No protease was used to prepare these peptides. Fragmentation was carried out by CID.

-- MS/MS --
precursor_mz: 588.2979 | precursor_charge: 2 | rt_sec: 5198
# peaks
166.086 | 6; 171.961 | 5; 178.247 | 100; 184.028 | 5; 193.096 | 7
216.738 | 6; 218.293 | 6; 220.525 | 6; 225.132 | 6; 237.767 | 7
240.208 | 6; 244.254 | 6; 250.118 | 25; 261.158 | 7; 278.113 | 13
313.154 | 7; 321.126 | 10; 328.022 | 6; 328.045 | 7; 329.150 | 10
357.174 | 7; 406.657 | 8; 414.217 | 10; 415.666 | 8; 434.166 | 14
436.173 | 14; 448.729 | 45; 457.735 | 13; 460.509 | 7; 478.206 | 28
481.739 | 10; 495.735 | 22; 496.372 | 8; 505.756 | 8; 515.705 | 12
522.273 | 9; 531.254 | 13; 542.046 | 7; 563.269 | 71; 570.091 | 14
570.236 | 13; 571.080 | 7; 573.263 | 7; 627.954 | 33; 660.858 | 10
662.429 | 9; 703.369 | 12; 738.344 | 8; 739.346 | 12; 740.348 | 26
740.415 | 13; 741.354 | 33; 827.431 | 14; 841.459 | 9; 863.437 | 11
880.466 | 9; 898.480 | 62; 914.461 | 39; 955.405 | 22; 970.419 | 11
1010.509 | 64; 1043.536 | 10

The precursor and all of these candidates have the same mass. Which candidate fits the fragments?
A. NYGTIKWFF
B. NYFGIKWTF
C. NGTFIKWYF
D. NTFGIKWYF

Result: A, NYGTIKWFF.

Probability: 99%
Marked peaks: b8 = 1010.509, y7 = 898.480, a2 = 250.118, y5 = 740.415, b5-H2O = 531.254, b2 = 278.113, b7 = 863.437, y8-H2O = 1043.536, y7-H2O = 880.466, y8-H2O++ = 522.273, y6 = 841.459, b8++ = 505.756, y2 = 313.154, y1 = 166.086